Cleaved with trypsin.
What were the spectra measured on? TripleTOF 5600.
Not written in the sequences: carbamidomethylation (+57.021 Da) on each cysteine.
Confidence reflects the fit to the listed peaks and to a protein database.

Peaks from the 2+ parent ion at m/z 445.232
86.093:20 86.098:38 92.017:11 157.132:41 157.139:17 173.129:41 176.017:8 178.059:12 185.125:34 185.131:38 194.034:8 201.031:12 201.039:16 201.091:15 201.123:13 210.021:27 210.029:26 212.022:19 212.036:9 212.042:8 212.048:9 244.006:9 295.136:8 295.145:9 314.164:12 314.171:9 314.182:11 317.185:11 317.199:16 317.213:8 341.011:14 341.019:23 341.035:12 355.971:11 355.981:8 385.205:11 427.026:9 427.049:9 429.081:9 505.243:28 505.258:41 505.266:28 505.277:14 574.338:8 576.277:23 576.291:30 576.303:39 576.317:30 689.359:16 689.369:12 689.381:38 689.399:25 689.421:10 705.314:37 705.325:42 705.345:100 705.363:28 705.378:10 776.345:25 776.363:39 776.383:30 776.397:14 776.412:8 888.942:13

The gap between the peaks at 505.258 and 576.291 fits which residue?
A difference of 71.033 is observed; it matches alanine (A), residue mass 71.037.

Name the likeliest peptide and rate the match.
1) LAEAGMAAR: 0.99

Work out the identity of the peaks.
705.325 = y_7 | 157.132 = a_2 | 505.258 = y_5 | 776.363 = y_8 | 185.131 = b_2 | 86.098 = immonium L/I | 576.291 = y_6 | 317.199 = y_3 | 385.205 = b_4 | 314.171 = b_3

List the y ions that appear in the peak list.
y3, y5, y6, y7 and y8.

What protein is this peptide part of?
Fructose-bisphosphate aldolase (D3105_22125, A0A423UVR3), residues 319 to 327; number of other genes with the same peptide: 2.